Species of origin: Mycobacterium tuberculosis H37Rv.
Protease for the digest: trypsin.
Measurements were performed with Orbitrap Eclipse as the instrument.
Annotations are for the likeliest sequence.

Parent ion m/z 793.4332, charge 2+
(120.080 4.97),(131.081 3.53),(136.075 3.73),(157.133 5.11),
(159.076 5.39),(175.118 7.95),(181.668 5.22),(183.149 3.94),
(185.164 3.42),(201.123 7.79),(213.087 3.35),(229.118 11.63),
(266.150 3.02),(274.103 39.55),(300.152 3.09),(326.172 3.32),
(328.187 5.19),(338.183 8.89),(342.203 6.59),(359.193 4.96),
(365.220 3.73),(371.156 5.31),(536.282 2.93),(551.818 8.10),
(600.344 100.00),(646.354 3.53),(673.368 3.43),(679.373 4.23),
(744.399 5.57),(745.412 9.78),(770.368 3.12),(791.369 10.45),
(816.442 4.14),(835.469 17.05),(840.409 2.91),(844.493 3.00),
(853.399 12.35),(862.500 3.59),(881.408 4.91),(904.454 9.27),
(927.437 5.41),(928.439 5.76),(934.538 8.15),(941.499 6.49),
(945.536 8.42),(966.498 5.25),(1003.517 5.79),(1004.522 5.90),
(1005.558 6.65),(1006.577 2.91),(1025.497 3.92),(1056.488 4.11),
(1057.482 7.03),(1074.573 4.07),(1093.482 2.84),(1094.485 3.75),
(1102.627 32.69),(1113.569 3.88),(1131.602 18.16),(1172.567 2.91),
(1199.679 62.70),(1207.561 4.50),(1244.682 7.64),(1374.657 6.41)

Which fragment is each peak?
175.12	y1
338.18	y2
679.37	y5
835.47	y7
934.54	y8
1102.63	y10
551.82	y10 2+
1199.68	y11
600.34	y11 2+
159.08	b2
274.10	b3
131.08	a2
266.15	PPA internal
326.17	DLP internal
365.22	PPAV internal
136.08	Imm-Y

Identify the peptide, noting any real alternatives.
  SADLPPAVGVLVEYR - 99%
Likely co-fragmented peptide: VEILGETVVLAATDR/2 at m/z 793.44, with b2 229.12, b3 342.20, y6 646.35, y8 844.49, y9 945.54, y10 1074.57, y11 1131.60, y12 1244.68